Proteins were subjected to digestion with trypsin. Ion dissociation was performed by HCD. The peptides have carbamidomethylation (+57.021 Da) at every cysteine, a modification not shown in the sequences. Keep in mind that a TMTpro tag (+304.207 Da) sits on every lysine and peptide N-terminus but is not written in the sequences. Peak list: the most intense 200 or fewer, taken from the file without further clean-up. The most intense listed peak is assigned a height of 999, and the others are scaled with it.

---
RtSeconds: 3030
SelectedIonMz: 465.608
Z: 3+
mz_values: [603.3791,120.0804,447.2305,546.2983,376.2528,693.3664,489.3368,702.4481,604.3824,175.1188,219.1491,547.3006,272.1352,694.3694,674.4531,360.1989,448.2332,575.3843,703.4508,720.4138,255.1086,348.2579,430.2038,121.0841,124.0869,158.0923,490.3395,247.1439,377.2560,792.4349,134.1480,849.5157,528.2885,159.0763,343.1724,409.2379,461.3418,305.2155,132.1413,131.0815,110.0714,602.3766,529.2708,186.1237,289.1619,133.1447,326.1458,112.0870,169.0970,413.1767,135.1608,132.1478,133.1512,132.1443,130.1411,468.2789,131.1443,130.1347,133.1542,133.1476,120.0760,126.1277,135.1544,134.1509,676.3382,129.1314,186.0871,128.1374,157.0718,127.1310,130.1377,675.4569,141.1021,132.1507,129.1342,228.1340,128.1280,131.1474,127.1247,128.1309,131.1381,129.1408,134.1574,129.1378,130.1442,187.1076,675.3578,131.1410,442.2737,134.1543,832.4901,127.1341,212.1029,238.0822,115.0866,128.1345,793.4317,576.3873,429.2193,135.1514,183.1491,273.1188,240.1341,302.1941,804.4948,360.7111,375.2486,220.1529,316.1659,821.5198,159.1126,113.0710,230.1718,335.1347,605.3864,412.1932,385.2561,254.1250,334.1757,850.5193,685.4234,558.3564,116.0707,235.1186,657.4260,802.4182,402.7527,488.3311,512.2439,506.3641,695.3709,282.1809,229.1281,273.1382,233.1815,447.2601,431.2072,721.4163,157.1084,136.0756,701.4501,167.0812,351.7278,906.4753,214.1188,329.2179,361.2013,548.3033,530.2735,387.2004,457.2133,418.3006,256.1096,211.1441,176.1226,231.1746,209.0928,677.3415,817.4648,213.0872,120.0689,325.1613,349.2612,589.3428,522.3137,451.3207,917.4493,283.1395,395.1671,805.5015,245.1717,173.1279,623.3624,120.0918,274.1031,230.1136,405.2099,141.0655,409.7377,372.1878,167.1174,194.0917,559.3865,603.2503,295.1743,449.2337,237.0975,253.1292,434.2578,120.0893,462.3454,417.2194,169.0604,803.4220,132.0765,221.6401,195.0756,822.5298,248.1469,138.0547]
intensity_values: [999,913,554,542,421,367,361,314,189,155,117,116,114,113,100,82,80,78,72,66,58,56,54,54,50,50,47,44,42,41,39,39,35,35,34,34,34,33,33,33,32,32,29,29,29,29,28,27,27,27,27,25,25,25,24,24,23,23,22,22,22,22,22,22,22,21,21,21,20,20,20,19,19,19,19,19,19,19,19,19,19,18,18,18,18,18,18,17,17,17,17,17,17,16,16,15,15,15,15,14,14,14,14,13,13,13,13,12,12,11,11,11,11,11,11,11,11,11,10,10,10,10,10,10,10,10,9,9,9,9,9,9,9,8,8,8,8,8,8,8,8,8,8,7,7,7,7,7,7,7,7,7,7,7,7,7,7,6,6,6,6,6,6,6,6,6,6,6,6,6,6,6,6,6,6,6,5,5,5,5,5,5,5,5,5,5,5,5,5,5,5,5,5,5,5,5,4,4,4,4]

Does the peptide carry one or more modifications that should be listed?
Nope.

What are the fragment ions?
y1 +R at 175.1188, y2 +N at 289.1619, y3 +A at 360.1989, y4 +S at 447.2305, y5 +V at 546.2983, y6 +F at 693.3664, y7 +V at 792.4349, y8 +N at 906.4753, b1 +A at 376.2528, b2 +I at 489.3368, b3 +N at 603.3791, b4 +V at 702.4481, b5 +F at 849.5157, y1-H2O at 157.1084, y1-NH3 at 158.0923, y2-NH3 at 272.1352, y3-NH3 at 343.1724, y4-H2O at 429.2193, y4-NH3 at 430.2038, y5-H2O at 528.2885, y5-NH3 at 529.2708, y6-H2O at 675.3578, y6-NH3 at 676.3382, b4-NH3 at 685.4234, b5-NH3 at 832.4901, a1 at 348.2579, a2 at 461.3418, a3 at 575.3843, a4 at 674.4531, a5 at 821.5198, int SA-CO at 131.0815, int SA-H2O at 141.0655, int SA at 159.0763, int VS-CO at 159.1126, int VS-H2O at 169.0970, int AN at 186.0871, int NV-CO at 186.1237, int VS at 187.1076, int NV at 214.1188, int VF-CO at 219.1491, int IN at 228.1340, int VF at 247.1439, int SAN-H2O at 255.1086, int SAN at 273.1188, int FVS-H2O at 316.1659, int FVS at 334.1757, int VSAN at 372.1878, int FVSA at 405.2099, R-NH3 immonium at 112.0870, F immonium at 120.0804, tag ion at 305.2155, reporter at 126.1277, reporter at 127.1247, reporter at 127.1310, reporter at 127.1341, reporter at 128.1280, reporter at 128.1309, reporter at 128.1345, reporter at 128.1374, reporter at 129.1314, reporter at 129.1342, reporter at 129.1378, reporter at 129.1408, reporter at 130.1347, reporter at 130.1377, reporter at 130.1411, reporter at 130.1442, reporter at 131.1381, reporter at 131.1410, reporter at 131.1443, reporter at 131.1474, reporter at 132.1413, reporter at 132.1443, reporter at 132.1478, reporter at 132.1507, reporter at 133.1447, reporter at 133.1476, reporter at 133.1512, reporter at 133.1542, reporter at 134.1480, reporter at 134.1509, reporter at 134.1543, reporter at 134.1574, reporter at 135.1514, reporter at 135.1544, reporter at 135.1608, F immonium M+1 at 121.0841, y1 M+1 at 176.1226, int VF-CO M+1 at 220.1529, int VF M+1 at 248.1469, int SAN-H2O M+1 at 256.1096, y2-NH3 M+1 at 273.1382, a1 M+1 at 349.2612, y3 M+1 at 361.2013, b1 M+1 at 377.2560, y4-NH3 M+1 at 431.2072, y4 M+1 at 448.2332, y4 M+2 at 449.2337, a2 M+1 at 462.3454, b2 M+1 at 490.3395, y5-NH3 M+1 at 530.2735, y5 M+1 at 547.3006, y5 M+2 at 548.3033, a3 M+1 at 576.3873, b3 M+1 at 604.3824, b3 M+2 at 605.3864, a4 M+1 at 675.4569, y6-NH3 M+1 at 677.3415, y6 M+1 at 694.3694, y6 M+2 at 695.3709, b4 M+1 at 703.4508, y7 M+1 at 793.4317, a5 M+1 at 822.5298, b5 M+1 at 850.5193

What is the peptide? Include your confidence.
- AINVFVSANR	secure, 99%

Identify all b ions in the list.
b1, b2, b3, b4 and b5.